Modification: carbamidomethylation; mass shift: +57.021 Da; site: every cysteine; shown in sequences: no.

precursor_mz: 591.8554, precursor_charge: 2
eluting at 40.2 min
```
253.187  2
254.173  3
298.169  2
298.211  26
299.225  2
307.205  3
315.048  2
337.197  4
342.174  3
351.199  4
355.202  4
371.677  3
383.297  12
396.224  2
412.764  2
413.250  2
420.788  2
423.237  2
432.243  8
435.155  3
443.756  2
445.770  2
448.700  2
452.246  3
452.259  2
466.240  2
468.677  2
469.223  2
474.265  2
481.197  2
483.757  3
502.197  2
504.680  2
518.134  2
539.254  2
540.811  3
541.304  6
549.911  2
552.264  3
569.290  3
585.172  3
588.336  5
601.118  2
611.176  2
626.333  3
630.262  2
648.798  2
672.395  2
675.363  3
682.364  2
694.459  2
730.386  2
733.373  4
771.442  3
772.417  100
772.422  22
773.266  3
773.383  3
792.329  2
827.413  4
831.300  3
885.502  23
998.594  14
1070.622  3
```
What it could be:
1. LALLPSGVVQ[Deamidated]GK 95%
Modifications: deamidation on Q10; Calculated mass: 1181.7020 Da; Error: -4.8 ppm; Intensity explained: 29%; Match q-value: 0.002; Source protein: Adenylosuccinate synthetase (purA, B8H3C9); Organism: Caulobacter vibrioides; Neutral mass: 1181.696 Da
Peak annotations: 432.243 = y4, 588.336 = y6, 675.363 = y7, 772.422 = y8, 885.502 = y9, 998.594 = y10, 298.211 = b3, 569.290 = int. PSGVVQ[Deamidated]

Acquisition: The material is from Caulobacter vibrioides NA1000. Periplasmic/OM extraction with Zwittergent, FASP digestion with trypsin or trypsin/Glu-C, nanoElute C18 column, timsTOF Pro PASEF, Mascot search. The protease used was trypsin. The mass spectrometer was timsTOF Pro.